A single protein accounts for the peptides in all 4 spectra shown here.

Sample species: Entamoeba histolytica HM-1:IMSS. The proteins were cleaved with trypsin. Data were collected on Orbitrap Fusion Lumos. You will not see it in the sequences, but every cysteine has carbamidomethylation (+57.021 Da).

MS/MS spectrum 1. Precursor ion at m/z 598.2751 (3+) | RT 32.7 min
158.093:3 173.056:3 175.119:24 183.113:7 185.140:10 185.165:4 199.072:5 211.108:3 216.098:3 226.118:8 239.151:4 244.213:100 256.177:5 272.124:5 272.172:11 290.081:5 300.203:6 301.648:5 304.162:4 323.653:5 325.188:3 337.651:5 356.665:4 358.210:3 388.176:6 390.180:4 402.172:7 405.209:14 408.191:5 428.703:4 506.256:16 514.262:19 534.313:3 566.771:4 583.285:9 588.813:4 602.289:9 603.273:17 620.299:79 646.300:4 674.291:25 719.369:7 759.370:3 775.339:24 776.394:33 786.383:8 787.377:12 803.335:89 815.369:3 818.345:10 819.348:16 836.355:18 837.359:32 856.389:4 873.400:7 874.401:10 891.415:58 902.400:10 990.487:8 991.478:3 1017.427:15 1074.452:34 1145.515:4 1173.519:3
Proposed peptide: VREECEVDGVNTTER
Match confidence: firm
Annotation:
* 158.093 = y1-NH3
* 173.056 = internal DG
* 175.119 = y1
* 216.098 = internal NT
* 239.151 = b2-NH3
* 256.177 = b2
* 272.124 = internal VDG
* 290.081 = internal EC
* 301.648 = y5-H2O++
* 304.162 = y2
* 337.651 = b5++
* 402.172 = b6++
* 405.209 = y3
* 506.256 = y4
* 514.262 = b4
* 602.289 = y5-H2O
* 603.273 = y5-NH3
* 620.299 = y5
* 646.300 = a5
* 674.291 = b5
* 719.369 = y6
* 759.370 = y7-NH3
* 775.339 = a6
* 776.394 = y7
* 803.335 = b6
* 873.400 = y8-H2O
* 891.415 = y8
* 902.400 = b7
* 990.487 = y9
* 1017.427 = b8
* 1074.452 = b9
* 1173.519 = b10

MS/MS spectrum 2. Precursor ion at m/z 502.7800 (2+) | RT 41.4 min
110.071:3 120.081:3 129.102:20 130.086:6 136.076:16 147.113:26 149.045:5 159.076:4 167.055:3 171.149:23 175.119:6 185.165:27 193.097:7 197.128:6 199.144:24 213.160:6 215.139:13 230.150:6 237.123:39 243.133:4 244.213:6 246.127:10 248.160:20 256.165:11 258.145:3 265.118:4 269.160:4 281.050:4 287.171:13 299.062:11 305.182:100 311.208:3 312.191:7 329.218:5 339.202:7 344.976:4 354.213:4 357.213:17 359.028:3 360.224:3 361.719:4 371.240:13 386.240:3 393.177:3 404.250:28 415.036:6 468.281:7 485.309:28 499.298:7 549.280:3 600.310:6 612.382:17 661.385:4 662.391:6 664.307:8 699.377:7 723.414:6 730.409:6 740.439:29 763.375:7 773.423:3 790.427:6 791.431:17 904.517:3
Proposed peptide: TYQLQPVR
Match confidence: firm
Annotation:
* 136.076 = immonium Y
* 175.119 = y1
* 237.123 = a2
* 265.118 = b2
* 339.202 = internal LQP
* 354.213 = y3-NH3
* 371.240 = y3
* 393.177 = b3
* 499.298 = y4
* 612.382 = y5
* 723.414 = y6-NH3
* 740.439 = y6

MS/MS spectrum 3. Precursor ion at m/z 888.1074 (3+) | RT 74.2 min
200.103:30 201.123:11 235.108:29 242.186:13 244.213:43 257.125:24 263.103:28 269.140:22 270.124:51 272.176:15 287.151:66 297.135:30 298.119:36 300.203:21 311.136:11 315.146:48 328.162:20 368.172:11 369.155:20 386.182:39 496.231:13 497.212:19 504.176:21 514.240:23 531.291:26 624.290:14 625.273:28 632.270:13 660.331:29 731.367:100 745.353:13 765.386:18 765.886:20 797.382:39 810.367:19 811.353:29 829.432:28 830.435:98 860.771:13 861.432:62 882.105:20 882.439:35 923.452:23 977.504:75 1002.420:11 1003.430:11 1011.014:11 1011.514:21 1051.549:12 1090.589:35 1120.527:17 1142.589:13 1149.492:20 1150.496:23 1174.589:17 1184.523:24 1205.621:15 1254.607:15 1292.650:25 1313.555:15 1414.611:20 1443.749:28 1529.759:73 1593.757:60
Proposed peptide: QWAQQWIKPGM[Oxidation]SDLFVAENIER
Match confidence: firm
Annotation:
* 200.103 = internal AQ
* 242.186 = internal IK
* 257.125 = internal QQ
* 287.151 = a2
* 297.135 = b2-H2O
* 298.119 = b2-NH3
* 315.146 = b2
* 328.162 = internal AQQ
* 368.172 = b3-H2O
* 369.155 = b3-NH3
* 386.182 = b3
* 496.231 = b4-H2O
* 497.212 = b4-NH3
* 504.176 = internal PGM[Oxidation]SD
* 514.240 = b4
* 531.291 = y4
* 624.290 = b5-H2O
* 625.273 = b5-NH3
* 660.331 = y5
* 731.367 = y6
* 765.386 = y14-CH4SO++
* 765.886 = y14-CH4SO++ isotope
* 797.382 = y14++
* 810.367 = b6-H2O
* 811.353 = b6-NH3
* 829.432 = y15-CH4SO++
* 830.435 = y7
* 861.432 = y15++
* 882.105 = precursor-H2O+++
* 882.439 = precursor-NH3+++
* 923.452 = b7-H2O
* 977.504 = y8
* 1011.014 = y17++
* 1011.514 = y17++ isotope
* 1051.549 = b8-H2O
* 1090.589 = y9
* 1142.589 = y20-CH4SO++
* 1174.589 = y20++
* 1205.621 = y10
* 1292.650 = y11
* 1529.759 = y14-CH4SO
* 1593.757 = y14

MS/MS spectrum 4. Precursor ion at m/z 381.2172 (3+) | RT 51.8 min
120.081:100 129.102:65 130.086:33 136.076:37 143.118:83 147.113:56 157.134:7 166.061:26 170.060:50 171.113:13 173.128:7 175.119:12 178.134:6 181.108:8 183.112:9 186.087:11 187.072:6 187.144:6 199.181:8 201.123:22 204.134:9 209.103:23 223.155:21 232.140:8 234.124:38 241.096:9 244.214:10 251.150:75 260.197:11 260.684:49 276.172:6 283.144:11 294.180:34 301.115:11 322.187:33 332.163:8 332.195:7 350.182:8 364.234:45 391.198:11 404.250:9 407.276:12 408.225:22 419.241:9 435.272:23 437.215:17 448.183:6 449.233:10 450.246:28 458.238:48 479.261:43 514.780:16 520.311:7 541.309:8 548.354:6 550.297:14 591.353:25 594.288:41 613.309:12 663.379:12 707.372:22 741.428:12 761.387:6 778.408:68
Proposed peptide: LLHALDANFK
Match confidence: firm
Annotation:
* 120.081 = immonium F
* 129.102 = y1-H2O
* 130.086 = y1-NH3
* 147.113 = y1
* 181.108 = internal HA-CO
* 186.087 = internal AN
* 187.072 = internal DA
* 199.181 = a2
* 209.103 = internal HA
* 223.155 = internal LH-CO
* 251.150 = internal LH
* 276.172 = y2-H2O
* 294.180 = y2
* 301.115 = internal DAN
* 322.187 = internal LHA
* 332.195 = b6++
* 364.234 = b3
* 391.198 = y3-NH3
* 407.276 = a4
* 408.225 = y3
* 435.272 = b4
* 437.215 = internal HALD
* 448.183 = internal DANF
* 449.233 = y8-H2O++
* 458.238 = y8++
* 479.261 = y4
* 514.780 = y9++
* 548.354 = b5
* 594.288 = y5
* 663.379 = b6
* 707.372 = y6
* 761.387 = y7-NH3
* 778.408 = y7

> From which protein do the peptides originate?
Methionine aminopeptidase 2 (EHI_126880, C4LWW4).

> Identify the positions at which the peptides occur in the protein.
QWAQQWIKPGMSDLFVAENIER (112-133), VREECEVDGVNTTER (135-149), TYQLQPVR (254-261), LLHALDANFK (337-346).

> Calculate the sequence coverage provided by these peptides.
13%, that is 55 of 413 residues.